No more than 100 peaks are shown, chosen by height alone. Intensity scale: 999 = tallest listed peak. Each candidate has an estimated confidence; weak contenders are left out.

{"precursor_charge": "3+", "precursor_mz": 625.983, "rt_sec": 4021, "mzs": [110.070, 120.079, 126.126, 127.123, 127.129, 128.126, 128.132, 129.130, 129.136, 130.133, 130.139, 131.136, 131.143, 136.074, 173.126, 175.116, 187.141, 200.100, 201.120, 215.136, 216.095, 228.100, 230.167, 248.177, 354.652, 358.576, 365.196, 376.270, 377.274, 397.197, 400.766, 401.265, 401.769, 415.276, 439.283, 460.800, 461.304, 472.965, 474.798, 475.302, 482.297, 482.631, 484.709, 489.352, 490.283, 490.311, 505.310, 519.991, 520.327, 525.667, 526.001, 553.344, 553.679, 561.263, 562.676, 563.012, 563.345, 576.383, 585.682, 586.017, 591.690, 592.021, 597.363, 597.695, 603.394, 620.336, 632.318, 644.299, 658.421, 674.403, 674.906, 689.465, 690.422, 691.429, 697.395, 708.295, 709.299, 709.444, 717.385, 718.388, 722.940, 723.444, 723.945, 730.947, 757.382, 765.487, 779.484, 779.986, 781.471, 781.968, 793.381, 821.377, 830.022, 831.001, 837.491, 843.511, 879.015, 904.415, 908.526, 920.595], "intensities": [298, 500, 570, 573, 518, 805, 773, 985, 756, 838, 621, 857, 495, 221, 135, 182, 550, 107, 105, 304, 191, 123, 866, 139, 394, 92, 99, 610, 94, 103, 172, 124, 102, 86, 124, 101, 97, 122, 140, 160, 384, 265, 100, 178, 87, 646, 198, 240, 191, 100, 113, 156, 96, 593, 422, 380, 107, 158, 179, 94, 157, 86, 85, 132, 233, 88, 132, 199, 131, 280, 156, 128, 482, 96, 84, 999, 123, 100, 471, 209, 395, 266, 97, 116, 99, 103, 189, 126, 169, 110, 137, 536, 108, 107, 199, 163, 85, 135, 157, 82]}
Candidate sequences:
1. (+229.16)-ESDM(+15.99)IM(+15.99)AFSINK(+229.16): almost certain, 99%
Modifications: a TMT 6/10/11-plex tag on the N-terminus, oxidation on M4, oxidation on M6 and a TMT 6/10/11-plex tag on K12
Formula: C75[13C]8H136N16[15N]2O26S2
Theoretical neutral mass: 1874.9524 Da
Share of listed intensity explained: 55%
Protein: DmX-like protein 2 (Dmxl2, Q8BPN8)
Protein positions: 2655-2666
Organism: Mus musculus
Peak assignments:
| m/z | ion |
|---|---|
| 120.08 | imm. F |
| 126.13 | tag reporter |
| 127.12 | tag reporter |
| 127.13 | tag reporter |
| 128.13 | tag reporter |
| 128.13 | tag reporter |
| 129.13 | tag reporter |
| 129.14 | tag reporter |
| 130.13 | tag reporter |
| 130.14 | tag reporter |
| 131.14 | tag reporter |
| 131.14 | tag reporter |
| 230.17 | cleaved tag |
| 376.27 | y1+ |
| 377.27 | y1+ iso1 |
| 490.31 | y2+ |
| 561.26 | b3+ |
| 603.39 | y3+ |
| 644.30 | b4-CH4SO+ |
| 690.42 | y4+ |
| 691.43 | y4+ iso1 |
| 708.30 | b4+ |
| 709.30 | b4+ iso1 |
| 757.38 | b5-CH4SO+ |
| 793.38 | a5+ |
| 821.38 | b5+ |
| 837.49 | y5+ |
| 904.42 | b6-CH4SO+ |
| 908.53 | y6+ |

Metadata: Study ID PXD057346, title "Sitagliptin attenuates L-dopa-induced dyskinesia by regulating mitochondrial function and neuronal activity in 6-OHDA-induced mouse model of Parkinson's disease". Origin (species): Mus musculus. Sample conditions: run type: fraction series; material: striatum; mixed conditions: vehicle + L-dopa and sitagliptin + L-dopa; fraction: fraction 07. Digested with trypsin. Spectra from Orbitrap Exploris 240, fragmentation method HCD.